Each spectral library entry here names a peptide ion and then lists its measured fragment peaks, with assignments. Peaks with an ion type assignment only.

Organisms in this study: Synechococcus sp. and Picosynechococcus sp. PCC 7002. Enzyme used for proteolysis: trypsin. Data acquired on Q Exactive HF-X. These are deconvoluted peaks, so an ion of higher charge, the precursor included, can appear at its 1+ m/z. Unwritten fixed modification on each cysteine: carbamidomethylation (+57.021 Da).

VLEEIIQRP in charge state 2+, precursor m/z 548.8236
213.159 (303) (b2);
215.139 (109) (LE-CO internal);
241.082 (55) (EE-H2O internal);
243.135 (129) (LE internal);
259.092 (153) (EE internal);
272.172 (109) (y2);
285.165 (53) (QR internal);
342.201 (94) (b3);
354.165 (71) (LEE-H2O internal);
372.177 (104) (LEE internal);
400.230 (175) (y3);
471.245 (72) (b4);
513.314 (355) (y4);
626.395 (296) (y5);
755.438 (359) (y6);
866.472 (108) (y7-H2O);
884.482 (999) (y7);
997.563 (107) (y8)
Match confidence: 99%

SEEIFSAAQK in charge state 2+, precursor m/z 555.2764
200.102 (96) (AQ internal);
215.138 (123) (EI-CO internal);
217.080 (999) (b2);
235.108 (63) (FS internal);
243.134 (56) (EI internal);
257.160 (96) (y2-H2O);
258.144 (173) (y2-NH3);
275.170 (117) (y2);
328.114 (73) (b3-H2O);
346.123 (456) (b3);
346.205 (233) (y3);
358.170 (59) (SAAQ internal);
377.181 (71) (FSAA internal);
417.245 (108) (y4);
504.275 (378) (y5);
651.346 (695) (y6);
764.427 (279) (y7);
893.470 (379) (y8)
Match confidence: 99%

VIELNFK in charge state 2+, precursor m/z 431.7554
213.161 (229) (b2);
215.138 (144) (IE-CO internal);
225.124 (61) (IE-H2O internal);
228.133 (82) (LN internal);
234.123 (139) (NF-CO internal);
243.134 (229) (IE internal);
262.118 (70) (NF internal);
276.170 (52) (y2-H2O);
294.180 (430) (y2);
339.166 (287) (ELN-H2O internal);
357.176 (256) (ELN internal);
391.198 (136) (y3-NH3);
408.222 (423) (y3);
470.262 (53) (IELN internal);
521.307 (357) (y4);
632.335 (379) (y5-H2O);
650.350 (999) (y5);
763.432 (330) (y6)
Match confidence: 98%

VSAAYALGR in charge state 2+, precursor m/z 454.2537
207.112 (143) (AY-CO internal);
230.113 (163) (SAA internal);
232.140 (147) (y2);
235.107 (190) (AY internal);
240.135 (483) (b3-H2O);
258.146 (149) (b3);
306.143 (105) (AAY internal);
345.226 (208) (y3);
416.260 (418) (y4);
579.322 (820) (y5);
650.362 (798) (y6);
721.401 (854) (y7);
808.427 (999) (y8)
Match confidence: 99%